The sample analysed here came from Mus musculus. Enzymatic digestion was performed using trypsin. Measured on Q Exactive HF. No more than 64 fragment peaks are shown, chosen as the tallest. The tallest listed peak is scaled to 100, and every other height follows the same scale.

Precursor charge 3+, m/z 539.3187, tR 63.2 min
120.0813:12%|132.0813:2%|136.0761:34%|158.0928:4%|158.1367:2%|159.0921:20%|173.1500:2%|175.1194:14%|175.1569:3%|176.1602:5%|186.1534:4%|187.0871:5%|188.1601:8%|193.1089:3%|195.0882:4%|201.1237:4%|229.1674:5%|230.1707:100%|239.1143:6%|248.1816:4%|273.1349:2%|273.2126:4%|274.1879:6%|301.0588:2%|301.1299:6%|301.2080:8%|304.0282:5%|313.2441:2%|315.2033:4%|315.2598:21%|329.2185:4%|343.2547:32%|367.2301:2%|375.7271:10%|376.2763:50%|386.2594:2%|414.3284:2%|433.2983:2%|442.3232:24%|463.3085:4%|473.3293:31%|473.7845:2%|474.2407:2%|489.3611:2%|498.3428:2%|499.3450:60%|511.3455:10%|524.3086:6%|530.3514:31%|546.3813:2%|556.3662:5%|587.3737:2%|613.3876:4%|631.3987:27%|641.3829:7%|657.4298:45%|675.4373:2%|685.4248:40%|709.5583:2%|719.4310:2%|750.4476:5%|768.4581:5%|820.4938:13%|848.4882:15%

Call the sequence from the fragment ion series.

Precursor: m/z 539.3187; charge: 3+; neutral mass: 1614.934 Da.

y ladder from the C-terminus, baseline water + proton = 19.018:
y1 376.2763: +357.2585 = K(+229.16)
y2 473.3293: +97.0530 = P
y3 530.3514: +57.0221 = G
y4 631.3987: +101.0473 = T
y5 768.4581: +137.0594 = H
What is left from the last y ion to MH+: 847.48 = a gap (residues unknown)

Series: b; read from: N-terminus; start: a proton (1.007):
b1 343.2547: +342.2474 = L/I with the terminal +229.16
b2 442.3232: +99.0685 = V
b3 499.3450: +57.0218 = G
b4 685.4248: +186.0798 = W
b5 848.4882: +163.0634 = Y

Sequence matched: [+229.1629]-IVGWYHTGPK[+229.1629] (theoretical mass 1614.929 Da). The steps do not tell L from I, so the letters chosen there are not shown by the ladders.

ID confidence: secure
Annotation:
* 376.28 = y(1)
* 473.33 = y(2)
* 530.35 = y(3)
* 631.40 = y(4)
* 768.46 = y(5)
* 343.25 = b(1)
* 442.32 = b(2)
* 499.35 = b(3)
* 685.42 = b(4)
* 848.49 = b(5)
* 613.39 = y(4)-H2O
* 750.45 = y(5)-H2O
* 375.73 = y(5)-H2O^2
* 315.26 = a(1)
* 414.33 = a(2)
* 657.43 = a(4)
* 820.49 = a(5)
* 239.11 = internal HT
* 273.13 = internal YH-CO
* 301.13 = internal YH
* 136.08 = imm. Y
* 159.09 = imm. W
* 230.17 = tag ion